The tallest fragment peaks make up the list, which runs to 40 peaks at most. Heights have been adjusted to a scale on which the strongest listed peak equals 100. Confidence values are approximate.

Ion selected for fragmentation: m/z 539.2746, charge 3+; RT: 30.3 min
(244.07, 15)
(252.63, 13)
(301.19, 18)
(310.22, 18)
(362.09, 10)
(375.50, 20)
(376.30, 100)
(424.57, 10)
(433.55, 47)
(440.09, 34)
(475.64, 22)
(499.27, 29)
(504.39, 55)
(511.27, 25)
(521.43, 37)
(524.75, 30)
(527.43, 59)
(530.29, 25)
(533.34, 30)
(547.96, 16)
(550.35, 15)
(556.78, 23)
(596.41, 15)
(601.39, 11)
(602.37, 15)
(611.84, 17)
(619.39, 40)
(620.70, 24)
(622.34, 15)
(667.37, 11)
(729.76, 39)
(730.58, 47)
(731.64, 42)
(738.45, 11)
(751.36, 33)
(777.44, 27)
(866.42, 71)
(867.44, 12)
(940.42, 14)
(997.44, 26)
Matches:
1. (tmt)-QYTEDMDQK(tmt) [0.99]
Modified residues: a TMT 6/10/11-plex tag on the N-terminus and a TMT 6/10/11-plex tag on K9
Formula: C63[13C]8H112N14[15N]2O24S
Mass error: +3.4 ppm
Taxon: Homo sapiens
Neutral mass: 1614.802 Da
Fragment annotation:
mz,ion
310.22,y3^2
376.30,y1
433.55,y5^2 or b5^2
499.27,b6^2
504.39,y2
521.43,b2
533.34,precursor-H2O^3
556.78,b7^2
601.39,y3-H2O
602.37,y3-NH3
611.84,b8-H2O^2
619.39,y3
622.34,b3
751.36,b4
866.42,b5
867.44,b5 isotope
997.44,b6

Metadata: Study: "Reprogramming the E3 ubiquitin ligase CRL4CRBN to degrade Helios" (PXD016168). The biological source of the sample is Homo sapiens. The sample: run type: fraction series; strain: Jurkat; material: cells; health: T-cell acute lymphoblastic leukemia cell line; time: 4 hours; tmt channels: vehicle (DMSO) x3, ALV1 1 µM, ALV2 1 µM; fraction: 4. The protease here was trypsin. The instrument was Orbitrap Fusion Lumos, and the fragmentation method was CID. Fragment masses are of low resolution, good to about 0.5 m/z.